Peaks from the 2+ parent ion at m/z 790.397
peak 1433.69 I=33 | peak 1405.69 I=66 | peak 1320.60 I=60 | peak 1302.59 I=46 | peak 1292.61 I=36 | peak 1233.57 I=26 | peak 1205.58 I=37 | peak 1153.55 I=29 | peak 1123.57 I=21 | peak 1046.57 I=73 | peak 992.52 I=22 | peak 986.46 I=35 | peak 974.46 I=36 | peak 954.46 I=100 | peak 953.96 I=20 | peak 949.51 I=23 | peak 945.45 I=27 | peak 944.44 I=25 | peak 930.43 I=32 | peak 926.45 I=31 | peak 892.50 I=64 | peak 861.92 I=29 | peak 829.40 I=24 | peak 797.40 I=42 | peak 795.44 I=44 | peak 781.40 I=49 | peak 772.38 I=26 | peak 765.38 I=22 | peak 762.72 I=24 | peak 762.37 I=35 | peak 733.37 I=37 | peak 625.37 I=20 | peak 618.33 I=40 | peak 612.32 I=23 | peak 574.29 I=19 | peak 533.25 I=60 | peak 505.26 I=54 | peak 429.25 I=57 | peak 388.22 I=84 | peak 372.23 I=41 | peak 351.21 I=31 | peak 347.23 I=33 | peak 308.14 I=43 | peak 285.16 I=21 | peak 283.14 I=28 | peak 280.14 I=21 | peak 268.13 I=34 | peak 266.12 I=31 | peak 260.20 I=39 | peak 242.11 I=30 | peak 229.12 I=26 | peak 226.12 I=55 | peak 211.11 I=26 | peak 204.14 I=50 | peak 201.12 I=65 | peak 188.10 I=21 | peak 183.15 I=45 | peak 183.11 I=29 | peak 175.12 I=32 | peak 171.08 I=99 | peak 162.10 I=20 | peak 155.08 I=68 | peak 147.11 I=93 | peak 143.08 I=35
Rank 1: EVEVDRSETSTSLK - 90%
Modifications: none | Chemical formula: C64H110N18O28 | Matched intensity: 28% | Bonds covered: 6 of 13 | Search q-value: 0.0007 | Species: Homo sapiens | Stretches of unproven order: E1-V2, E3-V4, D5-E8, T9-T11
Assignments: 147.11 -> y1 | 260.20 -> y2 | 347.23 -> y3 | 1123.57 -> y10 | 229.12 -> b2 | 944.44 -> b8 | 1233.57 -> b11 | 1320.60 -> b12 | 1433.69 -> b13 | 211.11 -> b2-H2O | 1302.59 -> b12-H2O | 201.12 -> a2 | 1205.58 -> a11 | 1292.61 -> a12 | 1405.69 -> a13 | 781.40 -> p-H2O++ | 945.45 -> b8 iso1

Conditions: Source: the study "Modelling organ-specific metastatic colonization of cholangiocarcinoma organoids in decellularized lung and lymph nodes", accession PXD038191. The sample derives from Homo sapiens. Sample conditions: material: decellularized lung tissue. Enzymatic digestion was performed using trypsin. Peptides were fragmented with HCD and the spectra were recorded on Orbitrap Fusion Lumos.